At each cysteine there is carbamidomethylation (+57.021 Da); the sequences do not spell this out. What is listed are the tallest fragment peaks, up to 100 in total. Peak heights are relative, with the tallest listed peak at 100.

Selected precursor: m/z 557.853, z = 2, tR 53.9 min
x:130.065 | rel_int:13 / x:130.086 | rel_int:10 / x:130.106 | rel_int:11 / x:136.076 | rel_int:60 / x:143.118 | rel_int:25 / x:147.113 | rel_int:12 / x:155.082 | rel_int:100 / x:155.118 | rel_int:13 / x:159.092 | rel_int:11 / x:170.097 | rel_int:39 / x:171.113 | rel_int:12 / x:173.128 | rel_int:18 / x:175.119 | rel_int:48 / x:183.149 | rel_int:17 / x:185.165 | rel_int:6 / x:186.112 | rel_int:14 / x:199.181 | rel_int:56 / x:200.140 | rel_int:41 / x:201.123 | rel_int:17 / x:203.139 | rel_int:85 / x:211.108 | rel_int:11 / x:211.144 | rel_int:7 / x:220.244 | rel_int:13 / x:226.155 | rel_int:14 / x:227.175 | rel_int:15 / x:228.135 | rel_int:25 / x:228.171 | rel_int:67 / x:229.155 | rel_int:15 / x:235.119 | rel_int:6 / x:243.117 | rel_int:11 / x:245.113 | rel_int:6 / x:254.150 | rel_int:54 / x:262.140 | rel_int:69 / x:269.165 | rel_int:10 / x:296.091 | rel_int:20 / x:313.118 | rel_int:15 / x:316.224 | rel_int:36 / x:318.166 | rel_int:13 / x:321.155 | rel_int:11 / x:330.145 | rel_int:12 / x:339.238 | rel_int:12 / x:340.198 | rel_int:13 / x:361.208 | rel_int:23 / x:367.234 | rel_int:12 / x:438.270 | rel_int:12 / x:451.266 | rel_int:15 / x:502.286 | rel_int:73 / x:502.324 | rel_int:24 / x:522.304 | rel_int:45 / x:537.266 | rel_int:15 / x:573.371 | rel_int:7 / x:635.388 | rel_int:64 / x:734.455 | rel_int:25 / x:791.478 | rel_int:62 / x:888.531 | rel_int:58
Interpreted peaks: y1 +R = 175.119, y3 +LY = 451.266, y4 +A = 522.304, y5 +L = 635.388, y6 +V = 734.455, y7 +G = 791.478, y8 +P = 888.531, b2 +LL = 227.175, y2-NH3 = 321.155, a2 = 199.181, int. PGV = 254.150, int. LPGV = 367.234, int. PGVLA = 438.270, imm Y = 136.076
Proposed sequence: LLPGVLALYR (confidence 0.99)
Mods: none
Explained intensity: 36%
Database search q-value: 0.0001
Source protein: Maestro heat like repeat family member 1 (MROH1, A0A9L0QY36)
Position in protein: 266-275
Organism: Equus caballus
Measured neutral mass: 1113.691 Da

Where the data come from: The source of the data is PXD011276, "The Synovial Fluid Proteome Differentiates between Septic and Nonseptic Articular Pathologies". Origin (species): Equus caballus. Sample conditions: material: synovial fluid; health: healthy; collection: post mortem, abattoir; extract: ProteoMiner low-abundance protein enrichment, on-bead tryptic digest. Digested with trypsin. The mass spectrometer was Q Exactive.